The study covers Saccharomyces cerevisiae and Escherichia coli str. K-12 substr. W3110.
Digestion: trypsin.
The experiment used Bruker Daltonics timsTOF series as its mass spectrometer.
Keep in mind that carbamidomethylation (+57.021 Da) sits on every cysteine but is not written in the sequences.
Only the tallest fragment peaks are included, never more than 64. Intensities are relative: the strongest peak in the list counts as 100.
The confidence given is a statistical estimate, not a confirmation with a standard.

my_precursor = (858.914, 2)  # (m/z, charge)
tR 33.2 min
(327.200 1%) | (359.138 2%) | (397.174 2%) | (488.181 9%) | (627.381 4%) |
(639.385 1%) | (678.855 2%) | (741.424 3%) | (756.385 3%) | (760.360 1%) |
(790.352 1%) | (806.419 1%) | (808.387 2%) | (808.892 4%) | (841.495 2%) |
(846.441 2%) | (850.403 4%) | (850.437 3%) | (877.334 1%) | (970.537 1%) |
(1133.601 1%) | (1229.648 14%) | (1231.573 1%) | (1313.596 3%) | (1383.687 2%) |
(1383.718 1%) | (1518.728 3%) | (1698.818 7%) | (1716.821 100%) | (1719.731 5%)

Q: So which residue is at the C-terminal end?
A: Arginine, symbol R.

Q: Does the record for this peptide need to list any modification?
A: No modifications to list.

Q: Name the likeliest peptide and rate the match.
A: TPCEPYEVNPILER
Conf.: very strong, 99%

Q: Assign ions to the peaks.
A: 359.14: b3 | 488.18: b4 | 627.38: y5 | 741.42: y6 | 808.39: y13++ | 808.89: y13++ iso1 | 850.40: prec-NH3++ | 877.33: b7 | 1229.65: y10 | 1518.73: y12 | 1716.82: prec

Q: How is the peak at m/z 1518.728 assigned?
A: m/z 1518.728 is labelled y12, which refers to the last 12 residues (CEPYEVNPILER), charge 1+.

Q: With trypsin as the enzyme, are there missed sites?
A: The peptide contains none.

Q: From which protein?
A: Citrate synthase (gltA, P0ABH7, Escherichia coli), residues 205 to 218.